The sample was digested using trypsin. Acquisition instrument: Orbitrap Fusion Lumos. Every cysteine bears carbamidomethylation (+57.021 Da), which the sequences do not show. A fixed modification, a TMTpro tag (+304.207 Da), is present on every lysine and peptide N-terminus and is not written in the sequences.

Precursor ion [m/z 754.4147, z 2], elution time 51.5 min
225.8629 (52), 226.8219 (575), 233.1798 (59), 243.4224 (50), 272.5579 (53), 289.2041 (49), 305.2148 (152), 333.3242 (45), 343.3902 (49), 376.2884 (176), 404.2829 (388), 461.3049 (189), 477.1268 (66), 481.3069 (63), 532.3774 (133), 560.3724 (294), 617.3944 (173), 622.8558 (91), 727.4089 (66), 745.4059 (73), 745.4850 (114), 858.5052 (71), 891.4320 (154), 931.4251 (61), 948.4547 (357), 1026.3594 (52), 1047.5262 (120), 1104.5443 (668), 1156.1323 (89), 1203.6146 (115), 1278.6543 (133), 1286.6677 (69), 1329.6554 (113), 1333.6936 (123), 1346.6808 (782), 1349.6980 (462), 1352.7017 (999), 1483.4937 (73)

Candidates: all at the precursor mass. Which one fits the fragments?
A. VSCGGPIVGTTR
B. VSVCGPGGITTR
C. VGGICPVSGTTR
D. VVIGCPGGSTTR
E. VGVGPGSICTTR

Candidate E, VGVGPGSICTTR.

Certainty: 99%
Assignments: tag ion 305.21; a1 376.29; b1 404.28; b2 461.30; a3 532.38; b3 560.37; b4 617.39; p-H2O^2+ 745.41; b7 858.51; y8 891.43; y9-NH3 931.43; y9 948.45; y10 1047.53; y11 1104.54